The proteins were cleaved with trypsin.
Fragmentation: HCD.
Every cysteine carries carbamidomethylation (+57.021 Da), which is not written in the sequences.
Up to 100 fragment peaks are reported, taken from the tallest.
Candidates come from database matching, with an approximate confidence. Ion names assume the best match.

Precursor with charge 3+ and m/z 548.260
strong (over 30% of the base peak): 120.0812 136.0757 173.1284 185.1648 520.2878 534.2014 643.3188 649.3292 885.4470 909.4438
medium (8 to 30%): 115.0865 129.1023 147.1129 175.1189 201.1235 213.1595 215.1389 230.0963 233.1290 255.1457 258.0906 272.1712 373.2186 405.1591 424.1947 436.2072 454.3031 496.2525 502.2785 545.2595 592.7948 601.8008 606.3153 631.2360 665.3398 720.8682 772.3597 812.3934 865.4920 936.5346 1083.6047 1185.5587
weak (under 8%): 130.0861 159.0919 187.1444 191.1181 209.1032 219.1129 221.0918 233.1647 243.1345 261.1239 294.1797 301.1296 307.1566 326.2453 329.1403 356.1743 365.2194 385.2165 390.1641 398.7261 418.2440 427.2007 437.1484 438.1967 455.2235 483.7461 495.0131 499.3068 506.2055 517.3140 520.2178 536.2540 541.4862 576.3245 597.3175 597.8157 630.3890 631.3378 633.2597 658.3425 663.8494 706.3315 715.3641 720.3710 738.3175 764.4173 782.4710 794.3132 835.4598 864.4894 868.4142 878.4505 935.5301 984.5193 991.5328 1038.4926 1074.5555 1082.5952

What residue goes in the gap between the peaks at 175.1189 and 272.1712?
Difference 97.0523, in line with proline (P) (residue mass 97.0528).

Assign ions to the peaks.
175.12  y1 +R
272.17  y2 +P
373.22  y3 +T
520.29  y4 +F
649.33  y5 +E
812.39  y6 +Y
909.44  y7 +P
455.22  y7++
1038.49  y8 +E
1185.56  y9 +F
201.12  b2 +SL
255.15  y2-NH3
502.28  y4-H2O
173.13  a2
390.16  int(EPY)
405.16  int(PCF)
437.15  int(CFE)
534.20  int(PCFE)
794.31  int(PCFEPY)
120.08  F immonium
136.08  Y immonium

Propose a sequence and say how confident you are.
SLPCFEPYEFTPR
Probability correct: 99%
Runners-up: none close

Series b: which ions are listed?
b2.